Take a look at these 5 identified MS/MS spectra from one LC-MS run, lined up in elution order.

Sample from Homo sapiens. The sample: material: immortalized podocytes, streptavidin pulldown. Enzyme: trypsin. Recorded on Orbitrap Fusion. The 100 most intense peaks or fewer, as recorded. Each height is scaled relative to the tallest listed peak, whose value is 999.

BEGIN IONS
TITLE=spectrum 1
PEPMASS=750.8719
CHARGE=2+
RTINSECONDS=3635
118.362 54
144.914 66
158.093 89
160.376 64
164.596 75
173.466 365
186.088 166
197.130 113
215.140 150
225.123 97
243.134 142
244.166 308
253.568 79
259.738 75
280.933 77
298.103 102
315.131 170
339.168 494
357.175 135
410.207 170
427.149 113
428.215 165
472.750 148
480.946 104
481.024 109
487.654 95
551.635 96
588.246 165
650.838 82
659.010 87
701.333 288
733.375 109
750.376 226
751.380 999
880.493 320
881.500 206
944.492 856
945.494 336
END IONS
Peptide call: ELNAEPSQM[+15.9949]QIPK
Estimated probability: 90%
Next best: none in contention
Mods: oxidation on M9
Error: +0.2 ppm
Bonds covered: 5 of 12
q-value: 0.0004
Taxon: Homo sapiens
Residues whose order the peaks leave open: E1-L2, P6-I11, P12-K13
Ions assigned:
158.093 internal NA-CO
186.088 internal NA
215.140 a2
225.123 b2-H2O
243.134 b2
244.166 y2
315.131 internal NAE
339.168 b3-H2O
357.175 b3
410.207 b4-H2O
428.215 b4
472.750 y8++
588.246 internal PSQM[+15.9949]Q
701.333 internal PSQM[+15.9949]QI
880.493 y8-CH4SO
881.500 y8-CH4SO M+1
944.492 y8
945.494 y8 M+1

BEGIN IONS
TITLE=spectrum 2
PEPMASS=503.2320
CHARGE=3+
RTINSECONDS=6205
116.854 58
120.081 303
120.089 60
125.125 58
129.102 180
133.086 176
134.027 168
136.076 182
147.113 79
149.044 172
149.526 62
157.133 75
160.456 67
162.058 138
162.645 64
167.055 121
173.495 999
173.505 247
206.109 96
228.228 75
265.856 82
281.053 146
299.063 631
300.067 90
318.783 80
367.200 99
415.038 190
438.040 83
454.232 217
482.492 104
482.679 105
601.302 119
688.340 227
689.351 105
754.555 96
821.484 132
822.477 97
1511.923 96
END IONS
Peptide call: [+42.0106]-M[+15.9949]KVELC[+58.0055]SFSGYK
Estimated probability: 90%
Next best: none in contention
Mods: acetylation on the N-terminus, oxidation on M1 and carboxymethylation on C6
Error: +0.5 ppm
Bonds covered: 5 of 11
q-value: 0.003
Taxon: Homo sapiens
Residues whose order the peaks leave open: M1-C6, G10-Y11
Ions assigned:
120.081 Imm-F
129.102 y1-H2O
136.076 Imm-Y
147.113 y1
162.058 a1
367.200 y3
454.232 y4
601.302 y5
688.340 y6

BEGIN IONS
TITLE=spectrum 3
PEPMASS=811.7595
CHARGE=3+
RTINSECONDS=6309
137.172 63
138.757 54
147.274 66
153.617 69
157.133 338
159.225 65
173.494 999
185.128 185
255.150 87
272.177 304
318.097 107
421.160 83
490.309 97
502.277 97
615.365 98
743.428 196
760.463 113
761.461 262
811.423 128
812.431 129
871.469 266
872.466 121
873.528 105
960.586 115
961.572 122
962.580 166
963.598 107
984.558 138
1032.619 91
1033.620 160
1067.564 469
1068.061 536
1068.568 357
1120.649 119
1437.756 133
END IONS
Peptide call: WLPDREEPQVQALQQLQGAAR
Estimated probability: 90%
Next best: none in contention
Mods: none
Error: +0.3 ppm
Bonds covered: 6 of 20
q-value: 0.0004
Taxon: Homo sapiens
Residues whose order the peaks leave open: W1-L2, P3-A12, Q17-R21
Ions assigned:
272.177 a2
502.277 y5
615.365 y6
743.428 y7
871.469 y8
872.466 y8 M+1
984.558 y9
1067.564 y19++
1068.061 y19++ M+1
1068.568 y19++ M+2

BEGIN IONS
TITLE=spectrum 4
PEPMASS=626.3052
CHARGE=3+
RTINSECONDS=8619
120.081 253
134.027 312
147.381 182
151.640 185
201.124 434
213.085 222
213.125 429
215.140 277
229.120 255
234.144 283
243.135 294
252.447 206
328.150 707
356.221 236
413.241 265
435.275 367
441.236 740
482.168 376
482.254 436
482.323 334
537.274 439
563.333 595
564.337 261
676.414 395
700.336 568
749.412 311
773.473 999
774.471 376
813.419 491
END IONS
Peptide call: EIILDDDEC[+58.0055]PLQIFR
Estimated probability: 90%
Next best: none in contention
Mods: carboxymethylation on C9
Error: +0.7 ppm
Bonds covered: 6 of 14
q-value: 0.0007
Taxon: Homo sapiens
Residues whose order the peaks leave open: E1-I2, L4-C9, I13-R15
Ions assigned:
120.081 Imm-F
215.140 a2
243.135 b2
356.221 b3
435.275 y3
563.333 y4
564.337 y4 M+1
676.414 y5
773.473 y6
774.471 y6 M+1

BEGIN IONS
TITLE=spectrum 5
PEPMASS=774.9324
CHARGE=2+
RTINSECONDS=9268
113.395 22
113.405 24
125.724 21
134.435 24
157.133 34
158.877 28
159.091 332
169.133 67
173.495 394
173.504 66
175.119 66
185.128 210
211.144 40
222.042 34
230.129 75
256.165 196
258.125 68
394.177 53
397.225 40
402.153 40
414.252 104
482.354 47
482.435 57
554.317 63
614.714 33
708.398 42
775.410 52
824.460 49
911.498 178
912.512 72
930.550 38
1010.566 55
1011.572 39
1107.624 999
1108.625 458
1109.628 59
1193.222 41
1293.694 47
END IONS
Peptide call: IAAWPVSEFFLIR
Estimated probability: 99%
Next best: none in contention
Mods: none
Error: +0.1 ppm
Bonds covered: 7 of 12
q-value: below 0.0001
Taxon: Homo sapiens
Residues whose order the peaks leave open: I1-A2, E8-I12
Ions assigned:
157.133 a2
159.091 Imm-W
175.119 y1
185.128 b2
230.129 internal AW-CO
256.165 b3
258.125 internal AW
554.317 y9++
824.460 y6
911.498 y7
1010.566 y8
1011.572 y8 M+1
1107.624 y9
1108.625 y9 M+1
1109.628 y9 M+2
1293.694 y10